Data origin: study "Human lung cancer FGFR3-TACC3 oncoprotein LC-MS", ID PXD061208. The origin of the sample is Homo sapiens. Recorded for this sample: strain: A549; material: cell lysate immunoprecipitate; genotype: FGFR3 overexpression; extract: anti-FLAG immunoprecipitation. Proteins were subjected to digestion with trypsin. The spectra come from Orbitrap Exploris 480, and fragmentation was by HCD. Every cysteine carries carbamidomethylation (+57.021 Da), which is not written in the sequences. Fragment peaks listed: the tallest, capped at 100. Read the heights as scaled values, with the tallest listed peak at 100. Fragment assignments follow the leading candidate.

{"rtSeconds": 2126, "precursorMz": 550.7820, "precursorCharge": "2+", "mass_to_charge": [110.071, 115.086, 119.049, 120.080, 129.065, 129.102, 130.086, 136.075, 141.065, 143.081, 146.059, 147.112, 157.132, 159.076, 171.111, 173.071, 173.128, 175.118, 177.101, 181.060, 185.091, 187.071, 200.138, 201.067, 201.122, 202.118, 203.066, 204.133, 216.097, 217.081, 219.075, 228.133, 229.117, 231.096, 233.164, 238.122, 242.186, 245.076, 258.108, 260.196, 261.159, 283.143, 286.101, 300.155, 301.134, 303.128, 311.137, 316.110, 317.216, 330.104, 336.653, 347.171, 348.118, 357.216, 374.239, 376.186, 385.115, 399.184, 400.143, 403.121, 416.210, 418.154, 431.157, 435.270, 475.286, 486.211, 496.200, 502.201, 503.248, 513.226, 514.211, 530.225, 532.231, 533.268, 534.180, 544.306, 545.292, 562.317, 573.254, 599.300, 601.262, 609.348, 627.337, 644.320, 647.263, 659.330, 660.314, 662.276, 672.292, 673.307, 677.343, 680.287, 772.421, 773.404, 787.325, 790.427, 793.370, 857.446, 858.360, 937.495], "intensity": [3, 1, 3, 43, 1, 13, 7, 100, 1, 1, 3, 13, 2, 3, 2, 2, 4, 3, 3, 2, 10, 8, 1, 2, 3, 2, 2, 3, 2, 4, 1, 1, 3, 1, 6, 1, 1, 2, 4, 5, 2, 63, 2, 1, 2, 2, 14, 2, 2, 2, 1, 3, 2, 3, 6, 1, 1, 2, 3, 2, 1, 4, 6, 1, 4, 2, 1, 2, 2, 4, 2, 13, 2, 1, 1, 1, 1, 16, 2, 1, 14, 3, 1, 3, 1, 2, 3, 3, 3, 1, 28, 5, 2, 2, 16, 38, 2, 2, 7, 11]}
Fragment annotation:
147.112	y1
260.196	y2
374.239	y3
475.286	y4
562.317	y5
677.343	y6
790.427	y7
937.495	y8
311.137	b2
129.102	y1-H2O
130.086	y1-NH3
242.186	y2-H2O
544.306	y5-H2O
545.292	y5-NH3
659.330	y6-H2O
660.314	y6-NH3
772.421	y7-H2O
773.404	y7-NH3
283.143	a2
200.138	int(NL-CO)
201.122	int(ID-CO)
203.066	int(DS)
216.097	int(TN)
228.133	int(NL)
229.117	int(ID)
233.164	int(FI-CO)
261.159	int(FI)
303.128	int(STN)
376.186	int(FID)
416.210	int(STNL)
418.154	int(DSTN)
120.080	immonium F
136.075	immonium Y
Best hit: YFIDSTNLK (near certain, 99%)
Modified residues: none
Elemental formula: C51H77N11O16
Precursor error: -5.0 ppm
Matched intensity: 66%
Bond coverage: 8 of 8
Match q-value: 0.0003
Protein match: Zinc finger protein 593 (ZNF593, O00488)
Position in protein: 69-77